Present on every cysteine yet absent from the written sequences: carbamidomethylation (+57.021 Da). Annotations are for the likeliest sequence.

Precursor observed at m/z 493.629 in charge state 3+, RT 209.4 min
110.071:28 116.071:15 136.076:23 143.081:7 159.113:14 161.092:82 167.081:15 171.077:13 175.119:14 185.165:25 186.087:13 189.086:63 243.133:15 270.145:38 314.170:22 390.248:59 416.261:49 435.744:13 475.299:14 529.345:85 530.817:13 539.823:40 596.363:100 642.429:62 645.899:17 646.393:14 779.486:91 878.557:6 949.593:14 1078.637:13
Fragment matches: 175.12 = y1+ | 416.26 = y4+ | 529.35 = y5+ | 642.43 = y6+ | 779.49 = y7+ | 390.25 = y7++ | 878.56 = y8+ | 949.59 = y9+ | 475.30 = y9++ | 1078.64 = y10+ | 539.82 = y10++ | 596.36 = y11++ | 645.90 = y12++ | 189.09 = b2+ | 530.82 = y10-H2O++ | 171.08 = b2-H2O+ | 270.15 = b3-H2O+ | 161.09 = a2+ | 243.13 = internal-LE | 314.17 = internal-LEA | 110.07 = Imm-H
Interpretation: TSVLEAVHLLGLAR (confidence 99%)
Modifications: none | Theoretical neutral mass: 1477.8617 Da | Share of listed intensity explained: 86% | Backbone bonds with an ion: 10 of 13 | From protein: DNA replication and repair protein RecF (recF, Q88RW7) | Protein positions: 37-50 | Taxon: Pseudomonas putida

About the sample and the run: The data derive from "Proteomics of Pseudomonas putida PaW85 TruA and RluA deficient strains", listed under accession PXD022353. Sample source (organism): Pseudomonas putida KT2440. Recorded for this sample: strain: PaW85 (KT2440 isogenic); material: whole cells; genotype: rluA deletion; medium: M9 glucose + casamino acids; time: mid-log phase. The protease here was trypsin. Instrument: LTQ Orbitrap XL.